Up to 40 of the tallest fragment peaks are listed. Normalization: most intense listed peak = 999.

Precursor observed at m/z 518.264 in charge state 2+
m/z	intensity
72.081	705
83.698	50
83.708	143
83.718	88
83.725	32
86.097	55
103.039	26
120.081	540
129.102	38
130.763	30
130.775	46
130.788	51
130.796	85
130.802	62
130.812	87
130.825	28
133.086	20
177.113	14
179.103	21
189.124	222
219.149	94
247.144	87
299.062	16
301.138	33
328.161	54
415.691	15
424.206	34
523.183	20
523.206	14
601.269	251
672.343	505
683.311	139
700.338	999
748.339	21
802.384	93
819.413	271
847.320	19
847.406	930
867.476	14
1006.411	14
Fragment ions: y2 189.124; b5 601.269; b5²⁺ 301.138; b6 700.338; b7 847.406; b7²⁺ 424.206; b6-NH3 683.311; b7-NH3²⁺ 415.691; a6 672.343; a7 819.413; int. VF-CO 219.149; int. VF 247.144; imm. V 72.081; imm. F 120.081
Rank 1: SRDQNVFVA
Reliability: 90%
Close rivals: none close
Mods: none
Formula: C44H70N14O15
Calculated mass: 1034.5145 Da
From protein: Collagen alpha-3(VI) chain (COL6A3, P12111)
Residues: 1846-1854
Organism: Homo sapiens
Measured neutral mass: 1034.513 Da
Order not shown by the fragments: S1-N5, V8-A9

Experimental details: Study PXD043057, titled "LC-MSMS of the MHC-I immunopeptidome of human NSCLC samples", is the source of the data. Organism(s): Homo sapiens. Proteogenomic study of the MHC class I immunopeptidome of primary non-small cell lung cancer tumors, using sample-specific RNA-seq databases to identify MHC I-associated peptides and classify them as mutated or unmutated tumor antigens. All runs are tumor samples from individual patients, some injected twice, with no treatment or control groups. The sample: material: lung tumor tissue; clinical group: non-small cell lung carcinoma; extract: MHC class I immunoprecipitation (W6/32), eluted peptides. The workflow contained no protease digestion step. Mass spectrometer: orbitrap.